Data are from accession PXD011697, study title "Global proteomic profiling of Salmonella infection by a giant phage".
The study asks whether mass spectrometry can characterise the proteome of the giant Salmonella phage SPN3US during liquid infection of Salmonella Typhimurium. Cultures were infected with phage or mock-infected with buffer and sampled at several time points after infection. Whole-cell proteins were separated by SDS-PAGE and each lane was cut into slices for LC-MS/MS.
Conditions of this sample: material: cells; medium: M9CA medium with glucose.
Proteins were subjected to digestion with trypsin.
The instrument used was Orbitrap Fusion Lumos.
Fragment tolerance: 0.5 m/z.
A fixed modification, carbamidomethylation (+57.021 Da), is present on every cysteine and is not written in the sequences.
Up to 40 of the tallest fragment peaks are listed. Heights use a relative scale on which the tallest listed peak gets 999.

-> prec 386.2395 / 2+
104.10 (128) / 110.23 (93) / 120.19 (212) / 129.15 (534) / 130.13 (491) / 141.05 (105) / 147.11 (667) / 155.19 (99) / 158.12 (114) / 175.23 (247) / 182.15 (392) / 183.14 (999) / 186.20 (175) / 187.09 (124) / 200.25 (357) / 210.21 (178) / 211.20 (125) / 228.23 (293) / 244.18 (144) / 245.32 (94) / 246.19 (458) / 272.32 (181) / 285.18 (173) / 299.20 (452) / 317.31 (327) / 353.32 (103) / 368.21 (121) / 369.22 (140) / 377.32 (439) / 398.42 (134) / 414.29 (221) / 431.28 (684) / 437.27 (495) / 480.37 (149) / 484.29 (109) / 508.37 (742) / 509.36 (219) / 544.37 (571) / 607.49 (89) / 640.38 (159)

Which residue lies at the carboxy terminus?
The residue is lysine (K).

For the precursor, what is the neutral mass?
770.464 Da, from (m/z − 1.00728) × 2.

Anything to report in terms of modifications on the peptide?
Nope.

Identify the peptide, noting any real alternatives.
QVINAVK [confident, 99%]

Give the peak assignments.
{"y(1)-H2O": 129.15, "y(1)": 147.11, "a(2)": 200.25, "b(2)-H2O": 210.21, "b(2) or y(2)-H2O": 228.23, "y(2)": 246.19, "y(3)-H2O": 299.20, "y(3)": 317.31, "precursor-H2O++": 377.32, "y(4)-NH3": 414.29, "y(4)": 431.28, "b(4)-H2O": 437.27, "y(5)": 544.37}

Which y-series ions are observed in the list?
y1, y2, y3, y4 and y5.

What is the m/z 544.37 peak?
The signal at m/z 544.37 is annotated y(5): the last 5 residues (INAVK), charge 1+.

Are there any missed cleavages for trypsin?
No missed sites.